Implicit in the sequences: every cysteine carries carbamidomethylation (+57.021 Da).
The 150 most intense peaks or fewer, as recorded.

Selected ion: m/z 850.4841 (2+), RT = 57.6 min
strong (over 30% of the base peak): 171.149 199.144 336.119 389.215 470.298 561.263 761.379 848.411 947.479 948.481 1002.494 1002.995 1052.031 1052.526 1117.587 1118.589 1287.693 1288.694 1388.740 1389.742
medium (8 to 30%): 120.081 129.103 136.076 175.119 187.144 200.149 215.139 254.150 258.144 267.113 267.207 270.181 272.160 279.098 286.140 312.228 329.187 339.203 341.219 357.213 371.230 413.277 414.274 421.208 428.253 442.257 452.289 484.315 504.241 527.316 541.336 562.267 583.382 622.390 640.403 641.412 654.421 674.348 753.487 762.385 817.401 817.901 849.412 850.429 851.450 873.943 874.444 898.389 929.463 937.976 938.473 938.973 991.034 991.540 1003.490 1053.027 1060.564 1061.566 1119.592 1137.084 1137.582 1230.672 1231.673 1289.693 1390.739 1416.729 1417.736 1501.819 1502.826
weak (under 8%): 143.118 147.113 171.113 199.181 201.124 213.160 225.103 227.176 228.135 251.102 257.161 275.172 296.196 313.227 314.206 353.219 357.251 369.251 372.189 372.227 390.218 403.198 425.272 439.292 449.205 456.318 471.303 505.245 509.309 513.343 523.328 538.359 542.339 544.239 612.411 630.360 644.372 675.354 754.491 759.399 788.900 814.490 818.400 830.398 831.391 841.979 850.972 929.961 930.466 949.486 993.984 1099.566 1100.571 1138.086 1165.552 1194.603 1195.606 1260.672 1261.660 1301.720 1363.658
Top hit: VVITGLGIVSSIGN[+0.9840]NQK (prob. 0.90); alternatively VVITGLGIVSSIGNN[+0.9840]QK (prob. 0.10)
Modifications: deamidation on N14 | Molecular formula: C74H130N20O25 | Monoisotopic mass: 1698.9516 Da | Explained intensity: 64% | Bond coverage: 15 of 16 | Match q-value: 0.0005 | Protein's organism: Photorhabdus laumondii | Residues the ladder does not order: none
Matched peaks (best match):
129.103	y1-H2O
143.118	int. GL-CO
147.113	y1
171.113	int. GL
171.149	a2
187.144	int. IT-CO
199.144	b2
200.149	b2 iso1
201.124	int. SI
213.160	int. VI
215.139	int. IT
228.135	int. GLG
254.150	int. ITG-H2O
257.161	y2-H2O
258.144	y2-NH3
270.181	int. GIV
272.160	int. ITG
275.172	y2
286.140	int. IGN[+0.9840]
296.196	int. VIT-H2O
312.228	b3
313.227	b3 iso1
314.206	int. VIT
329.187	int. TGLG
341.219	int. GLGI
357.213	int. GIVS
371.230	int. VITG
372.189	y3-NH3
372.227	int. VITG iso1
389.215	y3
390.218	y3 iso1
413.277	b4
452.289	b5-H2O
470.298	b5
471.303	b5 iso1
504.241	y4
505.245	y4 iso1
544.239	y5-NH3
561.263	y5
562.267	y5 iso1
583.382	b6
612.411	a7
622.390	b7-H2O
640.403	b7
641.412	b7 iso1
674.348	y6
675.354	y6 iso1
753.487	b8
754.491	b8 iso1
761.379	y7
762.385	y7 iso1
830.398	y8-H2O
831.391	y8-NH3
841.979	p-NH3^2
848.411	y8
849.412	y8 iso1
850.429	y8 iso2
929.463	y9-H2O
930.466	y9-H2O iso1
947.479	y9
948.481	y9 iso1
949.486	y9 iso2
1060.564	y10
1061.566	y10 iso1
1099.566	y11-H2O
1100.571	y11-H2O iso1
1117.587	y11
1118.589	y11 iso1
1119.592	y11 iso2
1230.672	y12
1231.673	y12 iso1
1287.693	y13
1288.694	y13 iso1
1289.693	y13 iso2
1388.740	y14
1389.742	y14 iso1
1390.739	y14 iso2
1501.819	y15
1502.826	y15 iso1

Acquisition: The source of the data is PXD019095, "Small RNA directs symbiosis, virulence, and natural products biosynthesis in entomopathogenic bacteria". Organism: Photorhabdus laumondii. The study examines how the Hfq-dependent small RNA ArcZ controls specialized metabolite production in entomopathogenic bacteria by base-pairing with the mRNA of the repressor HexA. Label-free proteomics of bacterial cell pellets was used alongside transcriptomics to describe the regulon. Peptides were generated by digestion with trypsin. Measurements were performed with Q Exactive as the instrument.